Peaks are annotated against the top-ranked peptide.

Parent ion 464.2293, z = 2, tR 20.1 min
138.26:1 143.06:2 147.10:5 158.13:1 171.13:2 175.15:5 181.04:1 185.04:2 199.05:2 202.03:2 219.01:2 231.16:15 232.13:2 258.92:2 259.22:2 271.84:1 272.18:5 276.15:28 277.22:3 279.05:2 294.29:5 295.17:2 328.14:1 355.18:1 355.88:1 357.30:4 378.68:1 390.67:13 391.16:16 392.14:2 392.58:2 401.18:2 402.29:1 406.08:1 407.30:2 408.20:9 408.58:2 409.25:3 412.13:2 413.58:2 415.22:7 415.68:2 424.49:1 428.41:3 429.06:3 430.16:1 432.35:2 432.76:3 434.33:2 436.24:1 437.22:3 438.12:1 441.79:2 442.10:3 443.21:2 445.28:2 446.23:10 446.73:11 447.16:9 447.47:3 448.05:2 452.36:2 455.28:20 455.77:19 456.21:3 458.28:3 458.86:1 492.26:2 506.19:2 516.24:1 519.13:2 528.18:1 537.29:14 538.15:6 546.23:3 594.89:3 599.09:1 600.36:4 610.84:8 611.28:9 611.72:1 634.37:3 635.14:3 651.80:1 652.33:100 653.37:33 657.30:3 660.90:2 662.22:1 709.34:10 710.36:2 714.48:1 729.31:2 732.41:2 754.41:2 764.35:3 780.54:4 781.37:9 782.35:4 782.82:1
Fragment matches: 147.10 is y1; 294.29 is y2; 408.20 is y3; 537.29 is y4; 652.33 is y5; 780.54 is y6; 390.67 is y6++; 276.15 is b2; 391.16 is b3; 781.37 is b6; 764.35 is b6-NH3; 455.28 is p-H2O++; 392.14 is b3 isotope; 538.15 is y4 isotope; 653.37 is y5 isotope; 782.35 is b6 isotope
ID: FKDENFK - 0.99
Mods: none; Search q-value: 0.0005; Precursor neutral mass: 926.444 Da

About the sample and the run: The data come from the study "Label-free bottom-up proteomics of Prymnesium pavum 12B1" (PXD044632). Sample: Prymnesium parvum. Conditions of this sample: strain: 12B1; material: lyophilized cell pellet; extract: tryptic peptides (urea/SDS lysate). The peptides come from proteins digested with trypsin. Acquired on Orbitrap Fusion with CID. MS2 resolution: low (0.5 m/z tolerance).